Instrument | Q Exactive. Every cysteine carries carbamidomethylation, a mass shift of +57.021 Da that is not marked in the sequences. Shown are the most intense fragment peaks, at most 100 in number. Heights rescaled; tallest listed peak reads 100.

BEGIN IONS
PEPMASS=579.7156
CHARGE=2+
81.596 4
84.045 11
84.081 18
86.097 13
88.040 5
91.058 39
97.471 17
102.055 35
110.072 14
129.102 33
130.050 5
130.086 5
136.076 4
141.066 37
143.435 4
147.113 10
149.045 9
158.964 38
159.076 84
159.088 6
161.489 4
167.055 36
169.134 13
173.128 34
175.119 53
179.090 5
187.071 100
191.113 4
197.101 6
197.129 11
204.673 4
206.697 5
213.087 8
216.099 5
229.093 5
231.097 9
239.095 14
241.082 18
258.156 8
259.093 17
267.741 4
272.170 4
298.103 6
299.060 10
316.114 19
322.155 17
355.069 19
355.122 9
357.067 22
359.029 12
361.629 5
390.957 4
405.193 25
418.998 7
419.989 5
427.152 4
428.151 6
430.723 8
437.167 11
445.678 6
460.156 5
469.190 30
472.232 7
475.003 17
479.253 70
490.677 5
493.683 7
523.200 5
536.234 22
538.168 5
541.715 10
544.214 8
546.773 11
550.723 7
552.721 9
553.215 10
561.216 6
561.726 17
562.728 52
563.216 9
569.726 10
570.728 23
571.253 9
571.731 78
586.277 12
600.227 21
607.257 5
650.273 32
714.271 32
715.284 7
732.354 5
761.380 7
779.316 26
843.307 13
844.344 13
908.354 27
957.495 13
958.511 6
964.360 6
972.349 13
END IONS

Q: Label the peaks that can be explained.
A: y1+ +R = 175.119, y2+ +M[Oxidation] = 322.155, y3+ +M[Oxidation] = 469.190, y4+ +M = 600.227, y5+ +N = 714.271, y6+ +E = 843.307, y7+ +E = 972.349, b2+ +GE = 187.071, b3+ +E = 316.114, y2-CH4SO+ = 258.156, y3-CH4SO+ = 405.193, y4-CH4SO+ = 536.234, y5-CH4SO+ = 650.273, y6-CH4SO+ = 779.316, y7-CH4SO+ = 908.354, b3-H2O+ = 298.103, b4-H2O+ = 427.152, a2+ = 159.076, immonium E-H2O = 84.045, immonium E = 102.055, y5+ 13C = 715.284

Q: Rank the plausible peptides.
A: GEEENMM[Oxidation]M[Oxidation]R - 85%; or GEEENM[Oxidation]MM[Oxidation]R - 10%

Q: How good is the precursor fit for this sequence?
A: The error is +1.3 ppm relative to the theoretical m/z of 579.7148.

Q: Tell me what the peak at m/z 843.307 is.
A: The peak at m/z 843.307 belongs to y6+, i.e. the last 6 residues (ENMMMR), charge 1+.